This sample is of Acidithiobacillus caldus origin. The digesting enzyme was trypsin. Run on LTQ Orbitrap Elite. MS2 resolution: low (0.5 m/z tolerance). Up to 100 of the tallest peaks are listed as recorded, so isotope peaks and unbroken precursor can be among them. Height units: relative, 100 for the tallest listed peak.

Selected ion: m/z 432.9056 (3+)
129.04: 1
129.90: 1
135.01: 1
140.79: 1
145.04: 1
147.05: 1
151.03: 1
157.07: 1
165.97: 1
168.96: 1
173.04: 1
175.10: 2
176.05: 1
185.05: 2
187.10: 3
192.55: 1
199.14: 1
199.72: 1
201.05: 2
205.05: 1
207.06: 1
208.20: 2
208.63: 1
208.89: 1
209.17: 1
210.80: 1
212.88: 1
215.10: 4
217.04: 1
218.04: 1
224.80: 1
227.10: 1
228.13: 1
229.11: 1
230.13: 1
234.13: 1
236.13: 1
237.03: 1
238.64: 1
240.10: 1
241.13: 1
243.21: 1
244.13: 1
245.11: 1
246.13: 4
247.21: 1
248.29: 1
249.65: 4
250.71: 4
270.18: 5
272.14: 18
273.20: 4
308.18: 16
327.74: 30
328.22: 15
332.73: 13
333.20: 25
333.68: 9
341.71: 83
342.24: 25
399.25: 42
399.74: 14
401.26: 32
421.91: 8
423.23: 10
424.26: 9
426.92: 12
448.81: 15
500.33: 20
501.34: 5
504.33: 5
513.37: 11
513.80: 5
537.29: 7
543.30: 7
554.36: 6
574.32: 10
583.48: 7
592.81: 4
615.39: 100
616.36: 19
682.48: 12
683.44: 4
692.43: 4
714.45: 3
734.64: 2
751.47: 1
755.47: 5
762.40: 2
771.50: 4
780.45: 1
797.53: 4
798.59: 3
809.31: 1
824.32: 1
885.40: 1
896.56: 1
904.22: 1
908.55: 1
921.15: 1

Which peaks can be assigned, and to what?
250.71 y4++, 270.18 b2+, 272.14 y2+, 308.18 y5++, 332.73 b6-H2O++, 341.71 b6++, 399.25 b7++, 401.26 y3+, 426.92 prec-H2O+++, 448.81 b8++, 500.33 y4+, 501.34 y4+ 13C, 504.33 b9-H2O++, 513.37 b9++, 592.81 y10++, 615.39 y5+, 616.36 y5+ 13C, 682.48 b6+, 683.44 b6+ 13C, 714.45 y6+, 771.50 y7+, 797.53 b7+

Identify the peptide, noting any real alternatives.
LRQQGVDVEPR (confident)